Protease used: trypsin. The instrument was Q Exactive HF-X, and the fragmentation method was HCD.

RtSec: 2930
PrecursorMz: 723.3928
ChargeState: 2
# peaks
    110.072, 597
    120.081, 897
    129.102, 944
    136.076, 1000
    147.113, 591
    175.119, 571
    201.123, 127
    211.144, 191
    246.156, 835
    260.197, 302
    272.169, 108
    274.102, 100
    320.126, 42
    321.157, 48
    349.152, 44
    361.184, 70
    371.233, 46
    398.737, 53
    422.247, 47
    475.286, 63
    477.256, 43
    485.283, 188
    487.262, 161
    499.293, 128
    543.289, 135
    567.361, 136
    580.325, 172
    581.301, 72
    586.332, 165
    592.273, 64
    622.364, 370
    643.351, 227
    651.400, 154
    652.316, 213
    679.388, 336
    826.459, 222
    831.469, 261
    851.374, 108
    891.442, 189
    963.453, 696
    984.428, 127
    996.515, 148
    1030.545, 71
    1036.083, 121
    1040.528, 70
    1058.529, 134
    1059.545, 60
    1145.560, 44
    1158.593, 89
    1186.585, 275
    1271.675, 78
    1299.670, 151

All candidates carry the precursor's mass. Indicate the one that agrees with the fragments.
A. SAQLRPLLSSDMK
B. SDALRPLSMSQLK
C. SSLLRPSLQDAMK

Answer: B, SDALRPLSMSQLK.

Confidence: very strong
Assigned peaks: {"129.102": "y(1)-H2O", "147.113": "y(1)", "260.197": "y(2)", "274.102": "b(3)", "371.233": "y(3)-NH3", "475.286": "y(4)", "543.289": "b(5)", "622.364": "y(11)²⁺", "1040.528": "b(10)-H2O", "1058.529": "b(10)", "1158.593": "a(11)", "1186.585": "b(11)", "1271.675": "a(12)", "1299.670": "b(12)"}